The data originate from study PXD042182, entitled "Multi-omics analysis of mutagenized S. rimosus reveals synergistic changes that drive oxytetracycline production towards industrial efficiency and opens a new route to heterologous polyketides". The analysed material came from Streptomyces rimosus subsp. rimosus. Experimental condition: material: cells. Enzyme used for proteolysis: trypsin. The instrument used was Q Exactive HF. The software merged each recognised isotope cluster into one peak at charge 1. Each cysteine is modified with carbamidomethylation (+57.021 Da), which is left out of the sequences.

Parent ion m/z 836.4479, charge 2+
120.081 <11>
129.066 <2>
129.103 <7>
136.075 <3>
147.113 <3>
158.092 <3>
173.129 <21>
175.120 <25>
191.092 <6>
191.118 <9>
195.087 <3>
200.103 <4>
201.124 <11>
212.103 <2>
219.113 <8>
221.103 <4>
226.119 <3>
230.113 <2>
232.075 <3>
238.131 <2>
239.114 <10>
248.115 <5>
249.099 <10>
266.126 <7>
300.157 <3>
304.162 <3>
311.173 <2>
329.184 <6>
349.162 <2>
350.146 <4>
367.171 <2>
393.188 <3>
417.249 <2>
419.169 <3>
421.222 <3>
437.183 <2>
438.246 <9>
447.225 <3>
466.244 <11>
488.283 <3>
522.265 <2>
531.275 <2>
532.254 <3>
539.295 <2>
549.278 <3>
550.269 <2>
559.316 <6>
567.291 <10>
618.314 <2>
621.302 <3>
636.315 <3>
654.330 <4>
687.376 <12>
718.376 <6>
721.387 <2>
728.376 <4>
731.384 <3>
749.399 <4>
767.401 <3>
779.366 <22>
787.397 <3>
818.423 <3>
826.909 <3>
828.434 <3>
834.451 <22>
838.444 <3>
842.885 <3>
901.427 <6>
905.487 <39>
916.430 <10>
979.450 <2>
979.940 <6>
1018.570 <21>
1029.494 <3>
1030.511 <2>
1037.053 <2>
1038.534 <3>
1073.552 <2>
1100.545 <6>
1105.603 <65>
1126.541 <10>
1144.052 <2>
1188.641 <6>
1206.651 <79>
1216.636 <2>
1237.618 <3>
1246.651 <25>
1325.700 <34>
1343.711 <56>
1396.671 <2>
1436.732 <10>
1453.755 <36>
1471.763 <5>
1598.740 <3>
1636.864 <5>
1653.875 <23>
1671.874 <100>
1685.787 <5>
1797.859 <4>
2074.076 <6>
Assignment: TVQHTSLAFQAALER (0.99)
Modified residues: none
Molecular formula: C73H118N22O23
Explained intensity: 61%
Backbone bonds with an ion: 13 of 14
Taxon: Streptomyces rimosus
Residues whose order the peaks leave open: T1-V2
Interpreted peaks:
ion	m/z
Imm-F	120.081
y1-NH3	158.092
a2	173.129
y1	175.120
int AF-CO	191.118
int QA	200.103
b2	201.124
int AF	219.113
int HT-H2O	221.103
int QH-CO	238.131
int HT	239.114
int QH	266.126
y2	304.162
b3-H2O	311.173
b3	329.184
int QHT-H2O	349.162
int QHT	367.171
y3	417.249
a4	438.246
b4	466.244
y4	488.283
a5	539.295
b5-H2O	549.278
b5-NH3	550.269
y5	559.316
b5	567.291
b6-H2O	636.315
b6	654.330
y6	687.376
b14++	749.399
b7	767.401
y7	834.451
b8	838.444
y8	905.487
y9	1018.570
y10	1105.603
y11-H2O	1188.641
y11	1206.651
b12-H2O	1237.618
y12-H2O	1325.700
y12	1343.711
y13-H2O	1453.755
y13	1471.763